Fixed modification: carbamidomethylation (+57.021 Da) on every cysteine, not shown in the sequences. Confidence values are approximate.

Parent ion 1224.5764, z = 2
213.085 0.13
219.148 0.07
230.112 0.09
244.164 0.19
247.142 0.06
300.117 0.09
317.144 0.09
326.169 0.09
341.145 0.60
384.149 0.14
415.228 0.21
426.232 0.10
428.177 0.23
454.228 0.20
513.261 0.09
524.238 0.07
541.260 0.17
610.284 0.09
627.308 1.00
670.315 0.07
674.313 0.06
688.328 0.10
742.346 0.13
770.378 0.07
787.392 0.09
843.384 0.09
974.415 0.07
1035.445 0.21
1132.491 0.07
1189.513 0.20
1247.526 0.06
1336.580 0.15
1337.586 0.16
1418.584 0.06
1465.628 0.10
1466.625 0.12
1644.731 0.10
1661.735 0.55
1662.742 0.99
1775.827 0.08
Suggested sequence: FVSPDQLPVEFGGTMTDPDGNPK [99%]
Chemical formula: C108H162N26O37S | Bonds covered: 13 of 22 | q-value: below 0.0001 | Protein: SEC14-like protein 4 (Sec14l4, Q8R0F9) | Position in protein: 231-253 | Observed mass: 2447.138 Da | Order not fixed by the main ion series: F1-V2, S3-Q6, P8-V9, G13-T14, P18-D19, G20-N21, P22-K23
Labelled peaks:
627.308  y6+
1662.742  y16+ M+1
341.145  internal-PDQ
1661.735  y16+
428.177  internal-SPDQ
415.228  y4+
1189.513  y12+
454.228  internal-PDQL
244.164  y2+
1337.586  y13+ M+1
1336.580  y13+
384.149  internal-PDGN
213.085  internal-PD
742.346  y7+
1466.625  y14+ M+1
1644.731  y16-NH3+
1465.628  y14+
610.284  y6-NH3+
843.384  y8+
300.117  internal-SPD
326.169  internal-PVE
787.392  b7+
974.415  y9+
219.148  a2+
770.378  b7-NH3+
1132.491  y11+
674.313  b6+
247.142  b2+

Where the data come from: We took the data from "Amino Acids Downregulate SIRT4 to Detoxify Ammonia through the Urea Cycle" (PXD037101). The sample analysed here came from Mus musculus. Peptides were generated by digestion with trypsin. The mass spectrometer used was Orbitrap Fusion Lumos, with HCD as the fragmentation method.